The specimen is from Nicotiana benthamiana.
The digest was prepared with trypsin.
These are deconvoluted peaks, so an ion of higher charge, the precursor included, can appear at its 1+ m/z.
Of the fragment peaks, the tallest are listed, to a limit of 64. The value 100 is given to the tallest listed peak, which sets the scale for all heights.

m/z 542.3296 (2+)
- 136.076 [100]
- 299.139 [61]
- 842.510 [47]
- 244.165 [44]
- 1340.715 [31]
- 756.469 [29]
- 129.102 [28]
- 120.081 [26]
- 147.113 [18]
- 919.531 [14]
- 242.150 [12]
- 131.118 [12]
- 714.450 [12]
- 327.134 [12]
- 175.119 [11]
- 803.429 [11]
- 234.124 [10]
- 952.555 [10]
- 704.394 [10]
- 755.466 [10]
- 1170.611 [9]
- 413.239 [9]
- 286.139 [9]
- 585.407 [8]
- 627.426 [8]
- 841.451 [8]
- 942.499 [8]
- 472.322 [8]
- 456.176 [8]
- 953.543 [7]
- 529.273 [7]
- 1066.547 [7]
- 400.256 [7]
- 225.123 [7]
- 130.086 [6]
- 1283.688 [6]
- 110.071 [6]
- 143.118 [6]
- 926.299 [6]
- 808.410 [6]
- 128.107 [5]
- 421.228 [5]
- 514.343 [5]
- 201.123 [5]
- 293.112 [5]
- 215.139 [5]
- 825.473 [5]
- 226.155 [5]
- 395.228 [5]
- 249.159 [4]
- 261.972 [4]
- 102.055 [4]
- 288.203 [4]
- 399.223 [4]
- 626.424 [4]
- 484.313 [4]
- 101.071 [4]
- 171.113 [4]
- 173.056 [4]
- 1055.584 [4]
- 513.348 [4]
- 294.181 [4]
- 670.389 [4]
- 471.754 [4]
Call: LQQELALLR
How sure: confident
Mods: none | Formula: C48H86N14O14 | Bonds covered: 6 of 8 | Measured neutral mass: 1082.645 Da | Order not shown by the fragments: L1-Q2, A6-L7
Explained peaks: {"101.071": "imm(Q)", "102.055": "imm(E)", "175.119": "y1", "225.123": "b2-NH3", "242.150": "b2", "288.203": "y2", "472.322": "y4", "585.407": "y5", "714.450": "y6", "842.510": "y7", "952.555": "y8-H2O", "953.543": "y8-NH3"}